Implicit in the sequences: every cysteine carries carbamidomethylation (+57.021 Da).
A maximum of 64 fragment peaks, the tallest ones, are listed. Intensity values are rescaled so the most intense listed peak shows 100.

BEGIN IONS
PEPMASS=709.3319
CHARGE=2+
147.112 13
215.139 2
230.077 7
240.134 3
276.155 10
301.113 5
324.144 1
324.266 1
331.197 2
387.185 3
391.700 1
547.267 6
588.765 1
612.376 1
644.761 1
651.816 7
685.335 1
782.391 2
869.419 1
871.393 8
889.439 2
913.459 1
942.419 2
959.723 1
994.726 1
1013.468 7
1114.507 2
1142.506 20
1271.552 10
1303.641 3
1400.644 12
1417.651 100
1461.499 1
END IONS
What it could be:
  DNALDRADAAEEK	high, 99%
PTMs: none; Formula: C56H92N18O25; Calculated mass: 1416.6481 Da; Mass error: +0.8 ppm; Explained intensity: 84%; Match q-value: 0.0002; Protein's organism: Caenorhabditis elegans; Neutral mass: 1416.649 Da; Order not shown by the fragments: L4-D5, A7-D8
Annotation:
  147.112 y1
  230.077 b2
  276.155 y2
  301.113 b3
  387.185 y3-H2O
  547.267 y5
  651.816 y12 2+
  685.335 b6
  871.393 b8
  889.439 y8
  942.419 b9
  1013.468 b10
  1114.507 a11
  1142.506 b11
  1271.552 b12
  1417.651 precursor

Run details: The material is from Caenorhabditis elegans. Sample conditions: material: whole worm lysate, RNA bait pulldown; time: gravid adult; medium: NGM plates with E. coli HB101. Peptides were generated by digestion with trypsin. Tandem mass spectra were obtained on Q Exactive. Processing: isotope clusters collapsed and converted to charge 1; other peaks left as measured.